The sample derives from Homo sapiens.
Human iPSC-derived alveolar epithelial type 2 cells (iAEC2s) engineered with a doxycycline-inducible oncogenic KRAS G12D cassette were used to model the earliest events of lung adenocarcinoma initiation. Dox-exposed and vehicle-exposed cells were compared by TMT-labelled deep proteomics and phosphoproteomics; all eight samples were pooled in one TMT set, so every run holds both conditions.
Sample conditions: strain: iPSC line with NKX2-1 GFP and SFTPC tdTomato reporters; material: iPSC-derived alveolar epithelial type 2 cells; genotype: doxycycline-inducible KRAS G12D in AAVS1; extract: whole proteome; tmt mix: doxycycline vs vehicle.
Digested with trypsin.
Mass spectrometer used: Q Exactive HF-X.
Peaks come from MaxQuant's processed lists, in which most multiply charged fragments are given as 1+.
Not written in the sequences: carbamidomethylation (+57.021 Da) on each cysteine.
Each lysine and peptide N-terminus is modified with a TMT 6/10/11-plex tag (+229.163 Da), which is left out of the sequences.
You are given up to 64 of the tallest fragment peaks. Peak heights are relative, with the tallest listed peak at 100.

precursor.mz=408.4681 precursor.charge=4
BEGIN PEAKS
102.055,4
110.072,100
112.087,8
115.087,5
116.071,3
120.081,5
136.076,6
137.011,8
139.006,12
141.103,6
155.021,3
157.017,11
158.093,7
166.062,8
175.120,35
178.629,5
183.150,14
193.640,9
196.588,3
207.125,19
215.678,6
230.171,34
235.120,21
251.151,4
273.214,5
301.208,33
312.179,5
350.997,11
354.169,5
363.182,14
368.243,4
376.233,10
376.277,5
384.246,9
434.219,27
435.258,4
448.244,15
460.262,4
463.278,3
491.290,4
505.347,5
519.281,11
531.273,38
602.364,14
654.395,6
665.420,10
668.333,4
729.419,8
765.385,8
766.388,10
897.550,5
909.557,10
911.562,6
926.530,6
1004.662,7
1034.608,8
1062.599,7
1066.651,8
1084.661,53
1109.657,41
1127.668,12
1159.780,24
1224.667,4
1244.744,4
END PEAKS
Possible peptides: {"AM[Oxidation]APLHPHPAGMR": "firm"}
Modified residues: oxidation on M2 | Elemental formula: C68[13C]4H116N21[15N]O17S2 | Precursor error: -0.1 ppm | Intensity explained: 46% | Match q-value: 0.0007 | Protein: Polymerase delta-interacting protein 3 (POLDIP3, Q9BY77) | Neutral mass: 1629.843 Da | Order not shown by the fragments: P4-L5, G11-M12
Peak labels: imm. H = 110.072; y5 = 531.273; y1 = 175.120; intact tag = 230.171; b1 = 301.208; y4 = 434.219; b2 = 448.244; y3 = 363.182; b3 = 519.281; b5-64 = 665.420; b2-64 = 384.246; imm. R-17 = 112.087; b5 = 729.419; y7 = 765.385; y1-17 = 158.093; a1 = 273.214; y6 = 668.333; a3 = 491.290